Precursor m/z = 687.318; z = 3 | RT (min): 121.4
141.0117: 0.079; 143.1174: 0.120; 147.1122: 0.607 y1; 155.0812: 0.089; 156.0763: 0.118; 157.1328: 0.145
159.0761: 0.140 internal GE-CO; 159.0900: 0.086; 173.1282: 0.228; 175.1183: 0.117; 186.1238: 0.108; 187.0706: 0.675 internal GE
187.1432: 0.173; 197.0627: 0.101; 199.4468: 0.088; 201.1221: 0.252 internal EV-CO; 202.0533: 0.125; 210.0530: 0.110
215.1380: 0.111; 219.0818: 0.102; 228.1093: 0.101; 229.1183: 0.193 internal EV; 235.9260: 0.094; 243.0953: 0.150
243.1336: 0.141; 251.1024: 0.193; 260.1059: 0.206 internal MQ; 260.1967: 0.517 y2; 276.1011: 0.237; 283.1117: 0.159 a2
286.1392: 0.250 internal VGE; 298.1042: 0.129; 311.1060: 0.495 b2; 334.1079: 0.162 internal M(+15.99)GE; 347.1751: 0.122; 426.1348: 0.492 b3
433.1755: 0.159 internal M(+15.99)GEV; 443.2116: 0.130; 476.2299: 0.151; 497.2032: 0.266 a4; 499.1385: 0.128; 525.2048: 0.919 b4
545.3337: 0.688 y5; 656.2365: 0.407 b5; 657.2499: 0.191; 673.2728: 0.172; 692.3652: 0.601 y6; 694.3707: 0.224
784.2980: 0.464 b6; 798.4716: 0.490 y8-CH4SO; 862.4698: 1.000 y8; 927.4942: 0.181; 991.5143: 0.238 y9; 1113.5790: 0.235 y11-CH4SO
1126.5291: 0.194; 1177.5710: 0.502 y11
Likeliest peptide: M(+15.99)YDVMQVGEEGLM(+15.99)GEVIK, very strong, 99%
Modified residues: oxidation on M1 and oxidation on M13; Explained intensity: 70%; Bond coverage: 12 of 17; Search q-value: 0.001

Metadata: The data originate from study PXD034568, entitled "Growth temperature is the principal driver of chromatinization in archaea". Recorded for this sample: organism: Methanomassiliicoccus luminyensis; strain: DSM 25720; material: cells; extract: whole cell extract; time: 10 days growth. Proteins were proteolysed with trypsin. Instrument used: Q Exactive. Fragmentation used: HCD.